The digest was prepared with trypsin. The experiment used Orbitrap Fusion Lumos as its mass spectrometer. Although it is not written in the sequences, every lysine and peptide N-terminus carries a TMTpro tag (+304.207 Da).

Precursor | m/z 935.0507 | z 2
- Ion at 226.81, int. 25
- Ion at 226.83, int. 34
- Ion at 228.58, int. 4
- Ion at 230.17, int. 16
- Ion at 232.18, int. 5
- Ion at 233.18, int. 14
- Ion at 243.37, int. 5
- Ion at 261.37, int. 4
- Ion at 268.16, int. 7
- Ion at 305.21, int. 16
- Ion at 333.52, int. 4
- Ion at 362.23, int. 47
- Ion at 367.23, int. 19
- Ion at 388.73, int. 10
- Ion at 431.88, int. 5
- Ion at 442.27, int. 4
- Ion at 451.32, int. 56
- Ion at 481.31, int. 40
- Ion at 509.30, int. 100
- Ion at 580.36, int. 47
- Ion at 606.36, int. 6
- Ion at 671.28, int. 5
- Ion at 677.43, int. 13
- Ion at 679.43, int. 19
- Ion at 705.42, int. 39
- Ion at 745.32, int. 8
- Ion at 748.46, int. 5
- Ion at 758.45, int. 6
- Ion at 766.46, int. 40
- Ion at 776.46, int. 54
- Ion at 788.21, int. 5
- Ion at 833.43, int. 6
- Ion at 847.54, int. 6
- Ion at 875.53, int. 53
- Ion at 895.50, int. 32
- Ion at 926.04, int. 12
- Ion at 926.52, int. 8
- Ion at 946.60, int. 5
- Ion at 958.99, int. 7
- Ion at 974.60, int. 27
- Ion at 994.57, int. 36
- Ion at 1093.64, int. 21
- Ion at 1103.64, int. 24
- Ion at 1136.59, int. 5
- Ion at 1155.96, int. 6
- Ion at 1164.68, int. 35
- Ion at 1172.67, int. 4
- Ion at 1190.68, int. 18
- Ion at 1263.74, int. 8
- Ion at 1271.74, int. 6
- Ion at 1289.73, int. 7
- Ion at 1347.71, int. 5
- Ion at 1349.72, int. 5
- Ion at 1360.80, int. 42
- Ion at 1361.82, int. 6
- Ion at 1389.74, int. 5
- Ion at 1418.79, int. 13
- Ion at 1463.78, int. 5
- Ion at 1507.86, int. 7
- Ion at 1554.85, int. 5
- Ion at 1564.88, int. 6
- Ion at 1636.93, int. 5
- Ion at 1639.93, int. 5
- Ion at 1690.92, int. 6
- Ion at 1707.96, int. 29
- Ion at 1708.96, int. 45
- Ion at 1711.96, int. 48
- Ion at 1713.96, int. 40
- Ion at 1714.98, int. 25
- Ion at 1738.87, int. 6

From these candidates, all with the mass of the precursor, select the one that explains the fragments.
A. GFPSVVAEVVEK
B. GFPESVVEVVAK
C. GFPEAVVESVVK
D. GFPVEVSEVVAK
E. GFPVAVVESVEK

Which one? E, GFPVAVVESVEK. Matching b and y ions: 12 for A, 8 for B, 8 for C, 10 for D and 22 for E.

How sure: 0.99
Peak labels:
b2	509.30
y1	451.32
b5	776.46
b6	875.53
b1	362.23
y2	580.36
y10	1360.80
a2	481.31
y4	766.46
b4	705.42
y6	994.57
y8	1164.68
y5	895.50
b7	974.60
b8	1103.64
y7	1093.64
PVAV internal	367.23
y3	679.43
b9	1190.68
cleaved tag	305.21
b11	1418.79
a4	677.43
precursor-H2O 2+	926.04
y9	1263.74
y11	1507.86
b10	1289.73
PVA internal	268.16
b10-H2O	1271.74
b5-H2O	758.45
b3	606.36
a7	946.60
a5	748.46
b9-H2O	1172.67